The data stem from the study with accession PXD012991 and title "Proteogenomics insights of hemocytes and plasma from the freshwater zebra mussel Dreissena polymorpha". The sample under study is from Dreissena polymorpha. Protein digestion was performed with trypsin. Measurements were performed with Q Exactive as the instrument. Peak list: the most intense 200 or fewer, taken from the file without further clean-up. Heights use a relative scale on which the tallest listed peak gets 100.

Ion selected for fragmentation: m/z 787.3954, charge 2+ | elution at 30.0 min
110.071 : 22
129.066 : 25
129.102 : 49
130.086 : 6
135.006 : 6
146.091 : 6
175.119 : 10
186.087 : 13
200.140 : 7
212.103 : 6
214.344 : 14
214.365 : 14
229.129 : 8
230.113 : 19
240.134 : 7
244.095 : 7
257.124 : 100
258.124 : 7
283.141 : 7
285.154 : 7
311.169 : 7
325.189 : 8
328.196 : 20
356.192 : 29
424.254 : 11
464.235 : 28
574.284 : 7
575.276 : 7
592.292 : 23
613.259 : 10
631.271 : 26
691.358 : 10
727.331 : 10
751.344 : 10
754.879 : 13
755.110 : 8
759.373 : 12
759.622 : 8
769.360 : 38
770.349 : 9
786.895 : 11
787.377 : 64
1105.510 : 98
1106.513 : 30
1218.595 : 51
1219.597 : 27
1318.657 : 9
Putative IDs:
#1 AGQVLGNNEVQSTEK 99%
Calculated mass: 1572.7744 Da
Mass error: +1.2 ppm
Matched intensity: 58%
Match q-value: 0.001
From protein: Uncharacterized protein (DPMN_103516, A0A9D4H875)
Species: Dreissena polymorpha
Observed mass: 1572.776 Da
Peak labels: 129.066 b2; 129.102 y1-H2O; 130.086 y1-NH3; 186.087 internal GQ; 229.129 a3; 244.095 internal NE; 257.124 b3; 285.154 internal GQV; 328.196 a4; 356.192 b4; 464.235 y4; 574.284 y5-H2O; 592.292 y5; 691.358 y6; 1105.510 y10; 1106.513 y10 M+1; 1218.595 y11; 1219.597 y11 M+1